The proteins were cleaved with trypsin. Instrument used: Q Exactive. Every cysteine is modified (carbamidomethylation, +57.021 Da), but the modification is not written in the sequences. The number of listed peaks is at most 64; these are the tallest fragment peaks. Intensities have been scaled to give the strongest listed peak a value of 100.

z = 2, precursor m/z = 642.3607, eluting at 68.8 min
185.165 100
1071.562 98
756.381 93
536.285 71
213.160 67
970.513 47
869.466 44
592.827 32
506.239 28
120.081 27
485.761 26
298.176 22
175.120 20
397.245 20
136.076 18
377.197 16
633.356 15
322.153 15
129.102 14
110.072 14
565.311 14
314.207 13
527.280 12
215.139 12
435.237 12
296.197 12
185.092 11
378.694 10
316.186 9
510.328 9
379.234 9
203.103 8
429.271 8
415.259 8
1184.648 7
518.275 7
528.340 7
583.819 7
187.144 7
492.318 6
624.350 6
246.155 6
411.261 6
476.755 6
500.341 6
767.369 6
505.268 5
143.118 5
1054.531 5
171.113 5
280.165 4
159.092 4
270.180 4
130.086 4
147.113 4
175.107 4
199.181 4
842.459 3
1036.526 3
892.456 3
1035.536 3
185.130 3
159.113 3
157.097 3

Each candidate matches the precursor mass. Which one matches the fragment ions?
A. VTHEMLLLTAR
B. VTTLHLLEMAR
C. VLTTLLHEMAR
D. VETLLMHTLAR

Select C (VLTTLLHEMAR). Matched ions (b and y): 4 for A, 9 for B, 19 for C and 4 for D.

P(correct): 99%
Identified fragments: imm(H) (110.072), TT-CO internal (175.107), y1 (175.120), TT-H2O internal (185.092), a2 (185.165), LT-CO internal (187.144), TT internal (203.103), b2 (213.160), LT internal (215.139), y2 (246.155), b3-H2O (296.197), LTT-H2O internal (298.176), b3 (314.207), LTT internal (316.186), y5^2+ (322.153), y3 (377.197), y6^2+ (378.694), b4-H2O (397.245), b4 (415.259), LTTL internal (429.271), y7^2+ (435.237), y8-H2O^2+ (476.755), y8^2+ (485.761), a5 (500.341), y4 (506.239), b5-H2O (510.328), y9-H2O^2+ (527.280), b5 (528.340), y9^2+ (536.285), y10-H2O^2+ (583.819), y10^2+ (592.827), precursor-H2O^2+ (633.356), y6 (756.381), y7 (869.466), y8 (970.513), y9-NH3 (1054.531), y9 (1071.562), y10 (1184.648)